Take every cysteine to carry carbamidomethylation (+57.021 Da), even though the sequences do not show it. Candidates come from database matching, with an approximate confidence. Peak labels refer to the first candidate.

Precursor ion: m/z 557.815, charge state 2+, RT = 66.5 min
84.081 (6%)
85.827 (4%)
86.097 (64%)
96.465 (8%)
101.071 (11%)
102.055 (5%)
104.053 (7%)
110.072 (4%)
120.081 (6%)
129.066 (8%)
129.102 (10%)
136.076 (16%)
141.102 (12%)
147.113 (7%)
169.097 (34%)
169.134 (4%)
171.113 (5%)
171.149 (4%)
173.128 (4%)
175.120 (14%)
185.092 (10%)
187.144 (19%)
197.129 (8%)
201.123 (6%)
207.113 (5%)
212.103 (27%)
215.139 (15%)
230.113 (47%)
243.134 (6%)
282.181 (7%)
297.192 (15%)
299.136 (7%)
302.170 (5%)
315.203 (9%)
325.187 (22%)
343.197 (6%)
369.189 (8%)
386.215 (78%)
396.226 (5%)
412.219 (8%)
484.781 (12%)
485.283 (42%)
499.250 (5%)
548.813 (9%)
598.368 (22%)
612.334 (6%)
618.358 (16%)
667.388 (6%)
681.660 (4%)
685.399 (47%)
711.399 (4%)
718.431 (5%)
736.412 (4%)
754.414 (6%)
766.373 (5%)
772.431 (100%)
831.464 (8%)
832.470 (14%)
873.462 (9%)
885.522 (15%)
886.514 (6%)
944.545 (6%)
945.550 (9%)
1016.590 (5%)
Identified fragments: 175.120 [y1] | 386.215 [y3] | 485.283 [y4] | 598.368 [y5] | 685.399 [y6] | 772.431 [y7] | 885.522 [y8] | 129.066 [b2] | 230.113 [b3] | 343.197 [b4] | 369.189 [y3-17] | 667.388 [y6-18] | 754.414 [y7-18] | 484.781 [y9-18^2+] | 212.103 [b3-18] | 325.187 [b4-18] | 412.219 [b5-18] | 499.250 [b6-18] | 612.334 [b7-18] | 711.399 [b8-18] | 101.071 [a2] | 315.203 [a4] | 548.813 [parent-18^2+] | 169.134 [internal VP-28] | 173.128 [internal LS-28] | 187.144 [internal TL-28] | 197.129 [internal VP] | 201.123 [internal LS] | 215.139 [internal TL] | 302.170 [internal TLS] | 86.097 [imm L/I]
Candidate peptides:
- GATLSSLVPNR (high)
PTMs: none; Elemental formula: C47H83N15O16; Monoisotopic mass: 1113.6142 Da; Matched intensity: 70%; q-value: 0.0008; Order taken from the database: G1-A2, P9-N10

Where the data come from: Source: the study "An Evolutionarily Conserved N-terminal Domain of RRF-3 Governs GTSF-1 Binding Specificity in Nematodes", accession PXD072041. Organisms in this study: Caenorhabditis briggsae and Pristionchus pacificus. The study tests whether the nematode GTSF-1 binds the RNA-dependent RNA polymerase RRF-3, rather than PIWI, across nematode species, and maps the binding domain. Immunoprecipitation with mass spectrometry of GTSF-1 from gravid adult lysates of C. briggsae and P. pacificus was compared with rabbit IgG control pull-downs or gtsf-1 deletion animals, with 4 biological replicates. Recorded for this sample: material: whole animals (gravid adults); genotype: wild type; treatment: IgG control (rabbit IgG); time: adult; extract: immunoprecipitation. Proteolysis: trypsin. Precursors were fragmented using HCD; instrument: Q Exactive Plus.